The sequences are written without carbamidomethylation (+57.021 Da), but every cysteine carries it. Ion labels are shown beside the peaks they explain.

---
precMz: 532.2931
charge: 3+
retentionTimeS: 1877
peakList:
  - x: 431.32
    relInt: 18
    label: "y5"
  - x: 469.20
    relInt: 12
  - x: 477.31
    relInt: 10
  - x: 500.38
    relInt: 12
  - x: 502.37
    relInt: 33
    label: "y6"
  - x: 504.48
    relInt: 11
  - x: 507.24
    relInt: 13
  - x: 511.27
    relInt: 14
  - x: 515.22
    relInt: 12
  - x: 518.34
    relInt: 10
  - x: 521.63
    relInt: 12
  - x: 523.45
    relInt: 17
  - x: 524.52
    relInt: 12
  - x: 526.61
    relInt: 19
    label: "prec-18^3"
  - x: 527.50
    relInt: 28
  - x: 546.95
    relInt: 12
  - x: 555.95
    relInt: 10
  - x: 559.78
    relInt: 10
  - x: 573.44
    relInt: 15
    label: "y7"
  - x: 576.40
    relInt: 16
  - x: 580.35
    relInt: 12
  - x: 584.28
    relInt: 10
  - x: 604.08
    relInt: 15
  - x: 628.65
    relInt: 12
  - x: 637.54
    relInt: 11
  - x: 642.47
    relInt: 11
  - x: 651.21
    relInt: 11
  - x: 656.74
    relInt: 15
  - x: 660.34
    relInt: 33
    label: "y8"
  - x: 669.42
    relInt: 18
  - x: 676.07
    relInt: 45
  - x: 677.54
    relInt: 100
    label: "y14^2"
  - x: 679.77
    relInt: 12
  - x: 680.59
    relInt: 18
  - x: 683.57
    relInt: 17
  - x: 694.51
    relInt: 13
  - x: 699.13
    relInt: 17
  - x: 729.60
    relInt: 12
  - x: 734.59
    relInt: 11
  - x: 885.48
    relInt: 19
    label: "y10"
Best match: KLPKNEPQSAAGAAGR
Confidence: fairly confident
PTMs: none
Molecular formula: C67H115N23O22
Monoisotopic mass: 1593.8587 Da
Precursor error: -0.8 ppm
Intensity explained: 33%
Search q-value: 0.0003
Protein's organism: Pogona vitticeps
Neutral mass: 1593.857 Da

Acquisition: The sample was prepared from Pogona vitticeps. Enzymatic digestion was performed using trypsin. Spectra were acquired on Orbitrap Fusion Lumos. Fragment masses are of low resolution, good to about 0.5 m/z.